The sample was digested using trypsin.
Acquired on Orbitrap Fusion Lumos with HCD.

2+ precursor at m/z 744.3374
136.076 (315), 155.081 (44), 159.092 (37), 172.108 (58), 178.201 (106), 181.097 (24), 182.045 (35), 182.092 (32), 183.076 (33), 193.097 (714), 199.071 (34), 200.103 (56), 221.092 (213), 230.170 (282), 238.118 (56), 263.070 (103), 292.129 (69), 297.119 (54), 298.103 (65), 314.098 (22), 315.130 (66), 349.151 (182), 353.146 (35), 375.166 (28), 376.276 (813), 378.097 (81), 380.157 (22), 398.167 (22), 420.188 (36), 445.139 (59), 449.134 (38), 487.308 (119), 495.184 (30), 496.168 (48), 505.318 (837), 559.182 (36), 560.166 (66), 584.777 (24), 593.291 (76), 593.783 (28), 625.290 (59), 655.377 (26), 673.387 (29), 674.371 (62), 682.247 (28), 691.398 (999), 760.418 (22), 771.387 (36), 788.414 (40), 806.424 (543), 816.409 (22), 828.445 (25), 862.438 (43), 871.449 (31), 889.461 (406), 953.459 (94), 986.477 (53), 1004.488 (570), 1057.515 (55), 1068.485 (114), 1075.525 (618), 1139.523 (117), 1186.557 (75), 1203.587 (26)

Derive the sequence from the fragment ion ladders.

A precursor at m/z 744.3374 with charge 2+ means a neutral mass of 1486.660 Da.

y ladder as read from the C-terminus, with water plus a proton (19.018) as the base:
y1 376.276: +357.258 = K(+229.16)
y2 505.318: +129.042 = E
y3 691.398: +186.080 = W
y4 806.424: +115.026 = D
y5 953.459: +147.035 = M(+15.99)
y6 1068.485: +115.026 = D
y7 1139.523: +71.038 = A
Delta mass, final y ion to intact peptide (MH+): 348.14 = an unread stretch

We read the b series from the N-terminus, starting from a proton (1.007):
b2 221.092: +220.085 = possibly G + Y (order not shown)
b3 349.151: +128.059 = Q
b4 420.188: +71.037 = A
b6 682.247: +262.059 = possibly D + M(+15.99) (order not shown)

That gives <220.085>QADM(+15.99)DWEK(+229.16); these steps do not settle the rest.

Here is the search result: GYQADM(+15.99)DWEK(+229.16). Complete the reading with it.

GY weighs 220.085, for the gap of 220.085.
Whole peptide: calculated 1486.660 Da, measured 1486.660.

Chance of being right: 99%
Marked peaks: 136.08 is imm(Y); 159.09 is imm(W); 172.11 is internal QA-CO; 193.10 is a2; 200.10 is internal QA; 221.09 is b2; 230.17 is intact tag; 263.07 is internal DM(+15.99); 292.13 is internal YQ; 315.13 is internal QAD; 349.15 is b3; 376.28 is y1; 378.10 is internal DM(+15.99)D; 420.19 is b4; 449.13 is internal ADM(+15.99)D; 487.31 is y2-H2O; 505.32 is y2; 625.29 is y8-H2O²⁺; 673.39 is y3-H2O; 674.37 is y3-NH3; 682.25 is b6; 691.40 is y3; 788.41 is y4-H2O; 806.42 is y4; 889.46 is y5-CH4SO; 953.46 is y5; 1004.49 is y6-CH4SO; 1068.49 is y6; 1075.53 is y7-CH4SO; 1139.52 is y7; 1203.59 is y8-CH4SO